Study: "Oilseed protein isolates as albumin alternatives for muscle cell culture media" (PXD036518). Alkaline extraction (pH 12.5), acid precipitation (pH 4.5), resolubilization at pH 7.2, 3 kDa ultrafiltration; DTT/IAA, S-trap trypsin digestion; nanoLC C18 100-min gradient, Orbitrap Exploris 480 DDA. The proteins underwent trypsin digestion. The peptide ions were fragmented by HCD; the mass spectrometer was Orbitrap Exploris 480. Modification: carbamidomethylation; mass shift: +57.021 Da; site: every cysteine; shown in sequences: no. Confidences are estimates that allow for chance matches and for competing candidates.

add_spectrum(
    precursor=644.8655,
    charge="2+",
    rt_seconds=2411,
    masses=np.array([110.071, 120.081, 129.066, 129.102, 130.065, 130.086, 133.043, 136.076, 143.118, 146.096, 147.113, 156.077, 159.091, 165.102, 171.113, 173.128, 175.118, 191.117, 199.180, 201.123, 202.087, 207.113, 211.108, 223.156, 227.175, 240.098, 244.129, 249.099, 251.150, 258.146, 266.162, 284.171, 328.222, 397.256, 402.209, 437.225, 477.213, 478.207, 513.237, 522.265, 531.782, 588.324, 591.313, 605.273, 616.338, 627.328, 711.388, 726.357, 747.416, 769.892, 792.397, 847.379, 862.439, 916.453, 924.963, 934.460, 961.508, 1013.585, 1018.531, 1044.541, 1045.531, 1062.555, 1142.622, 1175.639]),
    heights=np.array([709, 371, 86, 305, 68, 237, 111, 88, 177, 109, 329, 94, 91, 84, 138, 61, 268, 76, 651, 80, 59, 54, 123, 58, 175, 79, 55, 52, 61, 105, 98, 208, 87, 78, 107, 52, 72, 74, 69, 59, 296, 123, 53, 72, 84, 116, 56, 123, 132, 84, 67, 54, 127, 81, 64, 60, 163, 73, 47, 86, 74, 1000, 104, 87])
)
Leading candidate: LITVDRPFAEK (near certain, 99%)
PTMs: none; Molecular formula: C59H97N15O17; Backbone bonds with an ion: 8 of 10; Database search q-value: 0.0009; Precursor neutral mass: 1287.716 Da; Order not shown by the fragments: P7-A9
Marked peaks: 120.081 -> imm. F | 129.102 -> y1-18 | 130.086 -> y1-17 | 147.113 -> y1 | 173.128 -> internal TV-28 | 199.180 -> a2 | 201.123 -> internal TV | 227.175 -> b2 | 258.146 -> y2-18 | 328.222 -> b3 | 531.782 -> y9^2 | 588.324 -> y10^2 | 591.313 -> y5 | 747.416 -> y6 | 862.439 -> y7 | 961.508 -> y8 | 1013.585 -> b9 | 1044.541 -> y9-18 | 1045.531 -> y9-17 | 1062.555 -> y9 | 1142.622 -> b10 | 1175.639 -> y10